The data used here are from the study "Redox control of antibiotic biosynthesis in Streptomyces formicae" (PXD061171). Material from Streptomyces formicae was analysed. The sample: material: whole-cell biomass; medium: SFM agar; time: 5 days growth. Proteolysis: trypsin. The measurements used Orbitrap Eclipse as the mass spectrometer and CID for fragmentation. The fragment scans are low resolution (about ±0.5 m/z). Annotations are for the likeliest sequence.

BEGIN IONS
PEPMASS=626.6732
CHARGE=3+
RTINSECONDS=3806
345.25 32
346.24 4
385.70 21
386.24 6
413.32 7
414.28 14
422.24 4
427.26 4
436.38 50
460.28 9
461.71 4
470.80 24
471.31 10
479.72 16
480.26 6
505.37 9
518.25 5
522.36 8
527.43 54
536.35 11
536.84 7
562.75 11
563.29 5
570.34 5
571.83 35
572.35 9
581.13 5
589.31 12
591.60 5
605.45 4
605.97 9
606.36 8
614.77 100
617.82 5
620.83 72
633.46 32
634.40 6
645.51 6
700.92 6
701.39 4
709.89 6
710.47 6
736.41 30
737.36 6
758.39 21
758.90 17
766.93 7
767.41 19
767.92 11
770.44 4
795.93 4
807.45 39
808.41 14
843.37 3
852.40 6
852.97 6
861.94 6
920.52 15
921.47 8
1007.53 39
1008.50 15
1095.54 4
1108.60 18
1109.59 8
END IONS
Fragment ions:
y3 +GLR: 345.25
y4 +D: 460.28
y5 +E: 589.31
y6 +F: 736.41
y7 +A: 807.45
y8 +L: 920.52
y9 +S: 1007.53
y10 +T: 1108.60
b2 +[+304.2071]-TV: 505.37
b3 +Q: 633.46
b4 +H: 770.44
b4++: 385.70
b5++ +T: 436.38
b6++ +S: 479.72
b7++ +L: 536.35
b8++ +A: 571.83
b9++ +F: 645.51
b10++ +E: 709.89
b11++ +D: 767.41
b12++ +G: 795.93
b13++ +L: 852.40
b7-H2O++: 527.43
b11-H2O++: 758.39
a3: 605.45
precursor-H2O+++: 620.83
b3 iso1: 634.40
y6 iso1: 737.36
y7 iso1: 808.41
y8 iso1: 921.47
y9 iso1: 1008.50
y10 iso1: 1109.59
First choice: [+304.2071]-TVQHTSLAFEDGLR
Conf.: almost certain, 99%
Chemical formula: C76[13C]7H133N21[15N]2O26
Calculated monoisotopic mass: 1876.9968 Da
Mass error: +0.5 ppm
Backbone bonds with an ion: 12 of 13
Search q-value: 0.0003
From protein: L-fuco-beta-pyranose dehydrogenase (KY5_0904c, A0A291Q2T6)
Residues: 120-133
Protein's organism: Streptomyces formicae
Order not fixed by the main ion series: T1-V2